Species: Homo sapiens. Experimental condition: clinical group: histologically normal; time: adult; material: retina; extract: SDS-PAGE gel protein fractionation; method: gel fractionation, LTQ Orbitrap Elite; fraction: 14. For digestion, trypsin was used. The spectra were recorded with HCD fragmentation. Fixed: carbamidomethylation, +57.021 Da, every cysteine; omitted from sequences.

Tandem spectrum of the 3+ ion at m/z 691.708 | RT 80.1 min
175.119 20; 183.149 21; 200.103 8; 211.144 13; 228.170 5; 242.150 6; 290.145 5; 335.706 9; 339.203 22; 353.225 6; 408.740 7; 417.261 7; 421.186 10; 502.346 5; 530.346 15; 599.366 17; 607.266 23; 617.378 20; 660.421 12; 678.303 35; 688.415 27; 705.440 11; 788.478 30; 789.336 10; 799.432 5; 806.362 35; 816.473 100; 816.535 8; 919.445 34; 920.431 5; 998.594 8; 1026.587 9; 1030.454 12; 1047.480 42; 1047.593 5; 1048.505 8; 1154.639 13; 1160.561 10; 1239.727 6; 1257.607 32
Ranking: {"RFLLSAQPLQLQAWMDR": "almost certain, 99%"}
PTMs: none; Formula: C94H149N27O24S; Protein: Arrestin-C (ARR3, P36575); Protein positions: 186-202; Order not fixed by the main ion series: R1-L3, P8-Q10
Fragment annotation: 816.473: b7, 806.362: y6, 678.303: y5, 919.445: y7, 788.478: a7, 688.415: b6, 607.266: y4, 339.203: internal QPL, 183.149: internal PL-CO, 175.119: y1, 617.378: b5, 599.366: b5-H2O, 530.346: b4, 211.144: internal PL, 660.421: a6, 421.186: y3, 789.336: y6-NH3, 335.706: b6-H2O(2+), 200.103: internal AQ, 417.261: b3, 408.740: b7(2+), 242.150: internal LQ, 290.145: y2, 502.346: a4